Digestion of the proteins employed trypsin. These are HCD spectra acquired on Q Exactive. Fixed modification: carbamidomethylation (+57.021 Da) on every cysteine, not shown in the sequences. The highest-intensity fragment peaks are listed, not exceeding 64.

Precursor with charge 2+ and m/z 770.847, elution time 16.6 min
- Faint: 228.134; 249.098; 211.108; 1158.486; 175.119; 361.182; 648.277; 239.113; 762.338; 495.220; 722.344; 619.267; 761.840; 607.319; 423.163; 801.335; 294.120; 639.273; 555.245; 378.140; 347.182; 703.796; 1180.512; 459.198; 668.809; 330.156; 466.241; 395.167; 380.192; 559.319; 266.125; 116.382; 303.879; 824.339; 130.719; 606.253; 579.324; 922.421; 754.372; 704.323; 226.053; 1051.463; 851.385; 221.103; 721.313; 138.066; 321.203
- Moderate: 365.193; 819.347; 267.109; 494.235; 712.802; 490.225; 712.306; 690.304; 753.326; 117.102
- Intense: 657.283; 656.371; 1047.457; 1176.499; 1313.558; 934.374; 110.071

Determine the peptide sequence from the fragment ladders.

From precursor m/z 770.847 and charge 2+, the neutral mass comes to 1539.679 Da.

y ladder as read from the C-terminus, with water plus a proton (19.018) as the base:
y(n) 361.182: +342.164 = a gap that could be R + W
y(n) 490.225: +129.043 = E
y(n) 619.267: +129.042 = E
y(n) 690.304: +71.037 = A
y(n) 819.347: +129.043 = E
y(n) 934.374: +115.027 = D
y(n) 1047.457: +113.083 = L/I
y(n) 1176.499: +129.042 = E
y(n) 1313.558: +137.059 = H
What remains between the final y ion and the whole peptide (MH+)? 227.13 = a gap that could be A + R, or L/I + N, or Q + V

b-ion ladder, read starting at the N-terminus, from a single proton (1.007):
b2 228.134: +227.127 = a gap that could be A + R, or L/I + N, or Q + V
b3 365.193: +137.059 = H
b4 494.235: +129.042 = E
b5 607.319: +113.084 = L/I
b6 722.344: +115.025 = D
b7 851.385: +129.041 = E
b8 922.421: +71.036 = A
b9 1051.463: +129.042 = E
b10 1180.512: +129.049 = E
From the last b ion to the whole peptide (MH+ - H2O): 342.16 = a gap that could be R + W

What the steps support is [227.127]HELDEAEE[342.164]; they leave the rest open. Each L may be isoleucine.

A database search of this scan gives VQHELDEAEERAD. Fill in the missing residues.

227.127 Da is VQ, whose residues add up to 227.127.
342.164 Da is RAD, whose residues add up to 342.165.
The peptide's calculated mass is 1539.680 Da.

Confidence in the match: confident, 99%
Explained peaks: y3 (361.182), y4 (490.225), y5 (619.267), y6 (690.304), y7 (819.347), y8 (934.374), y9 (1047.457), y10 (1176.499), y11 (1313.558), y11(2+) (657.283), y12(2+) (721.313), b2 (228.134), b3 (365.193), b4 (494.235), b5 (607.319), b6 (722.344), b7 (851.385), b8 (922.421), b9 (1051.463), b10 (1180.512), b11(2+) (668.809), b12(2+) (704.323), y7-H2O (801.335), y10-H2O (1158.486), y11-H2O(2+) (648.277), y12-H2O(2+) (712.306), y12-NH3(2+) (712.802), b2-NH3 (211.108), b3-H2O (347.182), a4 (466.241), a5 (579.324), precursor-H2O(2+) (761.840), precursor-NH3(2+) (762.338), int(HE-CO) (239.113), int(HE-H2O) (249.098), int(QH) (266.125), int(HE) (267.109), int(HEL) (380.192), int(QHE) (395.167), int(HELD) (495.220), imm H (110.071)